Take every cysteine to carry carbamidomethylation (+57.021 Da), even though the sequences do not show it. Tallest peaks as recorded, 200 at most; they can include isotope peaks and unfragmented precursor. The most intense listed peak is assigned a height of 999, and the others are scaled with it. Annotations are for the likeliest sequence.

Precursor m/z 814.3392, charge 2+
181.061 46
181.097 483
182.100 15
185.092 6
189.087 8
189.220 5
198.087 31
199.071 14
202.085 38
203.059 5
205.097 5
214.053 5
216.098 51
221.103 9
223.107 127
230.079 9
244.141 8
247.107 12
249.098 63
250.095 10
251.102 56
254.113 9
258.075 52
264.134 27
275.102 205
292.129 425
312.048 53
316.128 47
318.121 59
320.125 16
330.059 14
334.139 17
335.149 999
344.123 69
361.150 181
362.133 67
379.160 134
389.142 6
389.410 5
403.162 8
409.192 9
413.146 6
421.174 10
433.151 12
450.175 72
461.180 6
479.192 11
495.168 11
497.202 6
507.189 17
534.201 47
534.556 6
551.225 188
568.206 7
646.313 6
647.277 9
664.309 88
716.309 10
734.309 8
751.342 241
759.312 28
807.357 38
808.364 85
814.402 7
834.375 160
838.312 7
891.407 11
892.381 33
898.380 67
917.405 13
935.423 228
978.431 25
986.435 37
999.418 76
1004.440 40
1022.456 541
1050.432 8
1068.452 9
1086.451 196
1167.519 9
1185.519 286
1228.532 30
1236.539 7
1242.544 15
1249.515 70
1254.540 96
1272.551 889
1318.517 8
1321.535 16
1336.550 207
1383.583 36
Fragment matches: 335.149 y2+, 450.175 y3+, 551.225 y4+, 664.309 y5+, 751.342 y6+, 898.380 y7+, 999.418 y8+, 1086.451 y9+, 1249.515 y10+, 1336.550 y11+, 292.129 b2+, 379.160 b3+, 318.121 y2-NH3+, 433.151 y3-NH3+, 534.201 y4-NH3+, 647.277 y5-NH3+, 734.309 y6-NH3+, 834.375 y7-CH4SO+, 935.423 y8-CH4SO+, 1022.456 y9-CH4SO+, 1068.452 y9-H2O+, 1185.519 y10-CH4SO+, 1272.551 y11-CH4SO+, 275.102 b2-NH3+, 361.150 b3-H2O+, 362.133 b3-NH3+, 264.134 a2+, 189.087 int ST, 198.087 int QS-H2O, 216.098 int QS, 223.107 int SY-CO, 251.102 int SY
Candidate sequences:
  YQSYSTM[Oxidation]SITDCR [secure]
Formula: C66H102N18O26S2
Monoisotopic mass: 1626.6654 Da
Precursor error: -1.0 ppm
Intensity explained: 77%
Cleavages seen: 10 of 12
Taxon: Bos taurus
Specificity: one end was not made by the enzyme

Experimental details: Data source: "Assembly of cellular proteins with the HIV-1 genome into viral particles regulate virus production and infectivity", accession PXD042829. The material is from Homo sapiens. Sample details: strain: SupT1; material: virion RNA interactome capture eluate (oligo(dT) capture of purified viral particles). The proteins underwent trypsin digestion. Mass spectrometer used: Q Exactive. Note that fragments of known charge are reported as if singly charged.